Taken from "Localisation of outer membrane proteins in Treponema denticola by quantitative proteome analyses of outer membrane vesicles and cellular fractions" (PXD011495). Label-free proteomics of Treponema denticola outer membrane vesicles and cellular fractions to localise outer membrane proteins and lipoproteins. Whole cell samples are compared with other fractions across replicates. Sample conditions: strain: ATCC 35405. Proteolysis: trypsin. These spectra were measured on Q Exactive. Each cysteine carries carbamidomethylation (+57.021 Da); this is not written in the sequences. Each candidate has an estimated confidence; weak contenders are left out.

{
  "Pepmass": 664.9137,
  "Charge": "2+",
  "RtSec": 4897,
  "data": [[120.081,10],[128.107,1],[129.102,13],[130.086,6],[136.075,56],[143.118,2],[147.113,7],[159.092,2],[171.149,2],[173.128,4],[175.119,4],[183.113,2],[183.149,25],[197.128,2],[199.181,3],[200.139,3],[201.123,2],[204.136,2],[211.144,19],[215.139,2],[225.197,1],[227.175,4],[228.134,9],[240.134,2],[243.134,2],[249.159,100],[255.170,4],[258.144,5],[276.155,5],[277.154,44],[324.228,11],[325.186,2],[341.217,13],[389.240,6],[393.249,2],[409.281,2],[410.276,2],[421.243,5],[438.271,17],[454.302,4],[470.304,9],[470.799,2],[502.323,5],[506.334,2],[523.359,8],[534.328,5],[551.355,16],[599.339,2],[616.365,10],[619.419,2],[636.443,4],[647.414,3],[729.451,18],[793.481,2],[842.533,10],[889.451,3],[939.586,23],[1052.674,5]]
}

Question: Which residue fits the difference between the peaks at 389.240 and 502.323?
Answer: The peaks are 113.083 apart, matching leucine or isoleucine (L/I) with residue mass 113.084.

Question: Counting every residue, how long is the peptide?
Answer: 11 residues in total.

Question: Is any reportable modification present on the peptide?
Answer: Nope.

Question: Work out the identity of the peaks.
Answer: 147.113 (y1), 276.155 (y2), 389.240 (y3), 502.323 (y4), 616.365 (y5), 729.451 (y6), 842.533 (y7), 939.586 (y8), 1052.674 (y9), 277.154 (b2), 129.102 (y1-H2O), 130.086 (y1-NH3), 258.144 (y2-H2O), 599.339 (y5-NH3), 249.159 (a2), 183.149 (int. LP-CO), 199.181 (int. IL-CO), 200.139 (int. LN-CO), 211.144 (int. LP), 215.139 (int. LE-CO), 227.175 (int. IL), 228.134 (int. LN), 243.134 (int. LE), 324.228 (int. ILP), 341.217 (int. ILN), 438.271 (int. PILN), 454.302 (int. ILNL), 551.355 (int. PILNL), 136.075 (immonium Y)

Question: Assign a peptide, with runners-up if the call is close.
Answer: {"YILPILNLLEK": "very high"}

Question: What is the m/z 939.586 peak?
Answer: The m/z 939.586 peak is y8, meaning the last 8 residues (PILNLLEK), charge 1+.

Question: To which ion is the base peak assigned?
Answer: The m/z 249.159 peak is a2, meaning the first 2 residues (YI), charge 1+, minus CO.

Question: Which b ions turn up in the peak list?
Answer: b2.